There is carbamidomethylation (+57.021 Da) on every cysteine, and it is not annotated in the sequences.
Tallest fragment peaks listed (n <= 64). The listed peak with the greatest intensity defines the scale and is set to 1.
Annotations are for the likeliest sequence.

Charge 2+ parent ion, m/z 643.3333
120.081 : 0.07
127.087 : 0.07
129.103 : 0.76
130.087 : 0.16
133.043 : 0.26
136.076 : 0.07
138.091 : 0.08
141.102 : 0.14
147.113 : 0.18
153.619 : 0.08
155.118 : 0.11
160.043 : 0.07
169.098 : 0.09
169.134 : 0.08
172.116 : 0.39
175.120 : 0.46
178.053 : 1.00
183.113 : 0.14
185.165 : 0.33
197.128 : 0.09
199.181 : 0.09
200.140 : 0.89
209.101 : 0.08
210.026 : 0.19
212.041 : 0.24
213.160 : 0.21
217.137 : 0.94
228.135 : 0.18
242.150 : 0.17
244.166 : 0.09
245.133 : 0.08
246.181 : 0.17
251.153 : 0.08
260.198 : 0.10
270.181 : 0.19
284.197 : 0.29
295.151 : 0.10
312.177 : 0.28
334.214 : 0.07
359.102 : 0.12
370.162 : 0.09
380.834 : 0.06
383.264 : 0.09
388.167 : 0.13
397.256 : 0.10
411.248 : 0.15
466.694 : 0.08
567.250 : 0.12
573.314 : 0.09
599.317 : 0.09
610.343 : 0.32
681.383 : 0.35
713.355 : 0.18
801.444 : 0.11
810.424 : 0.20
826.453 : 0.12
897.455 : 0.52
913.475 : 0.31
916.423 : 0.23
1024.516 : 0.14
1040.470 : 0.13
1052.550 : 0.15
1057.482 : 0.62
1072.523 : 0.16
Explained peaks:
m/z 147.113: y1 +K
m/z 260.198: y2 +I
m/z 397.256: y3 +H
m/z 599.317: y5 +SD
m/z 713.355: y6 +N
m/z 826.453: y7 +I
m/z 913.475: y8 +S
m/z 245.133: b2 +ML
m/z 573.314: b5 +QSI
m/z 129.103: y1-H2O
m/z 130.087: y1-NH3
m/z 1024.516: y9-NH3
m/z 217.137: a2
Matches:
- MLQSINSDHIK (near certain)
Explained intensity: 24% | Bond coverage: 8 of 10 | Order taken from the database: M1-L2, S7-D8
Likely co-fragmented peptide: NLCSEAAQVHR (2+, m/z 642.81): y1 175.120, b2 228.135, y2 312.177, b3 388.167, y3 411.248, y5 610.343, y6 681.383, y7 810.424, y8 897.455, y9 1057.482

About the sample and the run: A chain-elongating enrichment culture dominated by Clostridium kluyveri was grown in batch bioreactors with ethanol as the only substrate (or with added acetate or butyrate) to test whether the catabolic stoichiometry shifts, for example to direct ethanol-to-hexanoate conversion. Whole-cell shotgun proteomics compared biomass from the inoculum with samples taken at the start of later metabolic phases of the ethanol-only batch, each injected in technical replicate. The sample: organism: Clostridium kluyveri-dominated enrichment culture; material: cell pellet; medium: mineral medium. Digest: trypsin. Mass spectrometer Q Exactive, fragmentation HCD.